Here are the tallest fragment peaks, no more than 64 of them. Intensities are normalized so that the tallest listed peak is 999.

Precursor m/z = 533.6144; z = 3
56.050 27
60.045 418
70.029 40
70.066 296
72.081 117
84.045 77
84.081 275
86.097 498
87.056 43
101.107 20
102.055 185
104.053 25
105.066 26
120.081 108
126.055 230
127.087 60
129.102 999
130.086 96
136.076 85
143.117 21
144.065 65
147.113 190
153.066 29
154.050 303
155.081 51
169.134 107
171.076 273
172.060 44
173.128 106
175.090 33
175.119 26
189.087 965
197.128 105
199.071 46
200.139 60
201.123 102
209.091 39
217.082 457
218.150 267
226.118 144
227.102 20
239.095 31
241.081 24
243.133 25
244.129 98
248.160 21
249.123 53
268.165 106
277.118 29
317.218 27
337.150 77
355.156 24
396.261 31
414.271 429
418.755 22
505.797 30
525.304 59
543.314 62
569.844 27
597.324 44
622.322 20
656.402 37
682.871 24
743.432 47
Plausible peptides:
1. SEEDKPGLSLEPVAK | 0.99
PTMs: none
Chemical formula: C69H115N17O26
Theoretical neutral mass: 1597.8199 Da
Matched intensity: 77%
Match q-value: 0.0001
Protein match: Phosphoglycerate kinase (pgk, A0A3F3H4C0)
Residues: 65-79
Neutral mass: 1597.821 Da
Stretches of unproven order: S1-E2, E3-D4, P6-L8
Matched peaks: 147.113: y1+, 218.150: y2+, 317.218: y3+, 414.271: y4+, 543.314: y5+, 656.402: y6+, 743.432: y7+, 505.797: y10++, 569.844: y11++, 217.082: b2+, 129.102: y1-H2O+, 130.086: y1-NH3+, 200.139: y2-H2O+, 201.123: y2-NH3+, 396.261: y4-H2O+, 525.304: y5-H2O+, 682.871: y13-H2O++, 199.071: b2-H2O+, 60.045: a1+, 189.087: a2+, 127.087: int(PG-CO), 155.081: int(PG), 169.134: int(PV-CO), 197.128: int(PV), 209.091: int(EP-H2O), 227.102: int(EP), 243.133: int(LE), 244.129: int(DK), 268.165: int(PGL), 597.324: int(PGLSLE), 70.066: imm P, 72.081: imm V, 84.045: imm E-H2O, 84.081: imm K-NH3, 86.097: imm L/I, 101.107: imm K, 102.055: imm E

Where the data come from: Sample organism: Fructobacillus tropaeoli. Experimental condition: strain: CRL 2034; material: cell-free extract; medium: MRSf; time: 24 h growth; extract: size-exclusion chromatography selenium peak fraction, trypsin digest. The proteins were cleaved with trypsin. Instrument: Q Exactive HF; fragmentation: HCD.